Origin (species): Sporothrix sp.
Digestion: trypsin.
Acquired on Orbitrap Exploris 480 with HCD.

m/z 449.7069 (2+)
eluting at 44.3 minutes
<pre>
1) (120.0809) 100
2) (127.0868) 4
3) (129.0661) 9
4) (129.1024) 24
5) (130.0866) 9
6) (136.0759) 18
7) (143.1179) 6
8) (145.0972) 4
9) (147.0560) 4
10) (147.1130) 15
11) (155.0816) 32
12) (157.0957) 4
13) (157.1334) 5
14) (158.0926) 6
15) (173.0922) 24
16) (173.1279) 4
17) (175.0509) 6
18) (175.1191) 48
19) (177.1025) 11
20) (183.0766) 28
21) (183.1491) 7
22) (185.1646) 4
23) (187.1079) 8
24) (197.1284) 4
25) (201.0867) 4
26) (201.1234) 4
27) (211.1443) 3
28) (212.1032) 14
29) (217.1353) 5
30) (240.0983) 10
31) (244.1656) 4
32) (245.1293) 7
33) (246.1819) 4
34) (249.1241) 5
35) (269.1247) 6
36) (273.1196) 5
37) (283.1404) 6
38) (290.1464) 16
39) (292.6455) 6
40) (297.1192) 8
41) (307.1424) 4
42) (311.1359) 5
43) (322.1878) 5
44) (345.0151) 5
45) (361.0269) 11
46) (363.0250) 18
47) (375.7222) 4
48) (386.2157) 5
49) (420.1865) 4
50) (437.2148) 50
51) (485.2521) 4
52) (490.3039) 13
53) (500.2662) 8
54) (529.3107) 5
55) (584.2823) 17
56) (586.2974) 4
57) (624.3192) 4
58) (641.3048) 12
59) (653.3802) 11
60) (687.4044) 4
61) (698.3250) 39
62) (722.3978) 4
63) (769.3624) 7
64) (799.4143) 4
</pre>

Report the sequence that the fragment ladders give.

The precursor ion (m/z 449.7069, charge 2+) has a neutral mass of 897.399 Da.

Here is the y series, read from the C-terminus and starting from water plus a proton (19.018):
y1 175.1191: +156.1013 = R
y2 290.1464: +115.0273 = D
y3 437.2148: +147.0684 = F
y4 584.2823: +147.0675 = F
y5 641.3048: +57.0225 = G
y6 698.3250: +57.0202 = G
y7 769.3624: +71.0374 = A
Last y -> MH+ (whole peptide): 129.04 = E

matched_peptide = EAGGFFDR; calculated_mass = 897.398 Da.

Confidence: almost certain
Assigned peaks:
120.08,imm F
129.07,internal AG
158.09,y1-NH3
173.09,a2
175.12,y1
183.08,b2-H2O
201.09,b2
240.10,b3-H2O
273.12,y2-NH3
290.15,y2
292.65,y4(2+)
297.12,b4-H2O
420.19,y3-NH3
437.21,y3
584.28,y4
641.30,y5
698.33,y6
769.36,y7